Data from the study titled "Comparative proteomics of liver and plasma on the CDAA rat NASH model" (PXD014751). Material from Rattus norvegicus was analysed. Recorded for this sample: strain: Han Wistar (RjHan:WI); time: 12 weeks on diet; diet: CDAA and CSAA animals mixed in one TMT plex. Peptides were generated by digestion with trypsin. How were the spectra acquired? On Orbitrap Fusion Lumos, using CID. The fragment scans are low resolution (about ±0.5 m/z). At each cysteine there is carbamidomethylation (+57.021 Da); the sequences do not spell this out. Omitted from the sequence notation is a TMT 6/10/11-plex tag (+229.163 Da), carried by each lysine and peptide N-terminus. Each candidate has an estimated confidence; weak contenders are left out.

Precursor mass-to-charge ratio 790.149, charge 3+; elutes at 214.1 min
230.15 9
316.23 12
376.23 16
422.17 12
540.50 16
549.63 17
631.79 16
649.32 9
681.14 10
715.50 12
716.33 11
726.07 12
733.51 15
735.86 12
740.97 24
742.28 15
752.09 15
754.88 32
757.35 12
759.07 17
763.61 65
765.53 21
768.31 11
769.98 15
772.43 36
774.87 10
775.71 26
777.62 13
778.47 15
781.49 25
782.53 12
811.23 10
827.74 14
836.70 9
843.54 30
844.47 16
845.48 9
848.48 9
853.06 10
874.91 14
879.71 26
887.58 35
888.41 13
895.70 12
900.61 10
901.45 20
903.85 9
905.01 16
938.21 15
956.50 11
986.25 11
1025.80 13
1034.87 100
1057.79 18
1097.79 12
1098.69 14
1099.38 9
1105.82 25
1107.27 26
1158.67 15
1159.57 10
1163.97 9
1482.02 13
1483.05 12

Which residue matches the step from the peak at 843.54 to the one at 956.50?
The spacing comes out at 112.96. That corresponds to leucine or isoleucine (L/I), residue mass 113.08.

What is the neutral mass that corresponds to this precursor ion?
2367.425 Da, where the mass equals 3 times (m/z − 1.00728).

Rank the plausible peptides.
APGLFATPLLTTLPDKVR
Confidence: confident, 99%
Not ruled out: nothing close

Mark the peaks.
843.54 = y(5) | 956.50 = y(6) | 1057.79 = y(7) | 1158.67 = y(8) | 1482.02 = y(11) | 827.74 = y(13)^2 | 901.45 = y(14)^2 | 986.25 = y(16)^2 | 1034.87 = y(17)^2 | 715.50 = b(5) | 887.58 = b(7) | 549.63 = b(9)^2 | 763.61 = b(13)^2 | 754.88 = b(13)-H2O^2 | 540.50 = b(9)-H2O^2 or a(4) | 1097.79 = b(9) or b(17)^2 | 844.47 = y(5) M+1 | 888.41 = b(7) M+1 | 1159.57 = y(8) M+1 | 1483.05 = y(11) M+1

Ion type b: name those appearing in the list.
b5, b7, b9 and b13.